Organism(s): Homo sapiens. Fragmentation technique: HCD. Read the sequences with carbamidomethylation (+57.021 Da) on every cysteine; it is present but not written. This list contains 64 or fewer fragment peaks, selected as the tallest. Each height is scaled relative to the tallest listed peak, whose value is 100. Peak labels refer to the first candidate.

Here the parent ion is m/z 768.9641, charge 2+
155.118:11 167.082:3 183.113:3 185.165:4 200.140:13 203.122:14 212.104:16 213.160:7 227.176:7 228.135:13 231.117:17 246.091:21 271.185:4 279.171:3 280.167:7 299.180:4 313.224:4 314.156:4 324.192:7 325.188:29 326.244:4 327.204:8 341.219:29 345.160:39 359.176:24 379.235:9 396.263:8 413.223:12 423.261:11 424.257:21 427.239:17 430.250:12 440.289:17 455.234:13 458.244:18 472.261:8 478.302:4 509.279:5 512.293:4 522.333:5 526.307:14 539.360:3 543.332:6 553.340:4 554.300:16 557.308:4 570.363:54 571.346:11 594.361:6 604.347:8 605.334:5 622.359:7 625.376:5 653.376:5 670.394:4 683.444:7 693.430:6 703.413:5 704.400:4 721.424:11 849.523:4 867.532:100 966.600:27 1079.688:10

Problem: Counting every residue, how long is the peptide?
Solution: Number of residues: 14.

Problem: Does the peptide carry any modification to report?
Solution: None to report.

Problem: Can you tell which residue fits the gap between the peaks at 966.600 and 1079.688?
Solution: Spacing 113.088 -> leucine or isoleucine (L/I), residue mass 113.084.

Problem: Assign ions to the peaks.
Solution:
y(5)	570.363
y(6) +L	683.444
y(8) +PS	867.532
y(9) +V	966.600
y(10) +L	1079.688
b(2) +VM	231.117
b(3) +N	345.160
b(4) +L	458.244
b(6) +LV	670.394
y(5)-NH3	553.340
y(8)-H2O	849.523
b(5)-NH3	554.300
b(6)-NH3	653.376
a(2)	203.122
a(4)	430.250
int. LV-CO	185.165
int. NL-CO	200.140
int. PN	212.104
int. LV	213.160
int. LL	227.176
int. NL	228.135
int. MN	246.091
int. LPN	325.188
int. LLV	326.244
int. NLV	327.204
int. NLL	341.219
int. MNL	359.176
int. PNLV	424.257
int. NLLV	440.289
int. MNLL	472.261
int. PSLPNL	622.359

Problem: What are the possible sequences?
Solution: VMNLLVPSLPNLVK, 99%